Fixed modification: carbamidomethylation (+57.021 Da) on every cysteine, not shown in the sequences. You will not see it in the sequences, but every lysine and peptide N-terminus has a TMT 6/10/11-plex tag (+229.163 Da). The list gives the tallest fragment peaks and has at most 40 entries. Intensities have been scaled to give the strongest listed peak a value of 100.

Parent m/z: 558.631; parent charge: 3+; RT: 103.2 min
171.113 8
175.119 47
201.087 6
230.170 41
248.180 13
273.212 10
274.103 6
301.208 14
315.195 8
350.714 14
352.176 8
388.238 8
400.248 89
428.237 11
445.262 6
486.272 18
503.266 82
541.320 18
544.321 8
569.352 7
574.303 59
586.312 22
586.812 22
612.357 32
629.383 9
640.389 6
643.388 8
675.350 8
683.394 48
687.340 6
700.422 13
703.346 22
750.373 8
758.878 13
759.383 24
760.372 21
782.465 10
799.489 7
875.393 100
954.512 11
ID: ASDAEGDVAALNRR 0.99
Calculated mass: 1672.8696 Da; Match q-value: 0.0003; Source protein: Isoform 2 of Tropomyosin alpha-4 chain (TPM4, P67936-2); Location: 78-91
Fragment matches: 171.113: internal VA, 175.119: y1, 201.087: internal AE, 230.170: tag ion, 273.212: a1, 274.103: internal SDA, 301.208: b1, 315.195: y5^2, 350.714: y6^2, 388.238: b2, 400.248: y7^2, 428.237: y3-NH3, 445.262: y3, 486.272: y9^2, 503.266: b3, 541.320: y4-NH3, 574.303: b4, 586.312: y11^2, 586.812: y11^2 iso1, 612.357: y5-NH3, 629.383: y5, 675.350: a5, 683.394: y6-NH3, 687.340: y13^2, 700.422: y6, 703.346: b5, 760.372: b6, 782.465: y7-NH3, 799.489: y7, 875.393: b7, 954.512: y9-NH3

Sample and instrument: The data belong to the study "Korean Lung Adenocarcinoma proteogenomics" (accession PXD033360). The sample derives from Homo sapiens. The protease used was trypsin. The mass spectrometer used was Q Exactive, with HCD as the fragmentation method.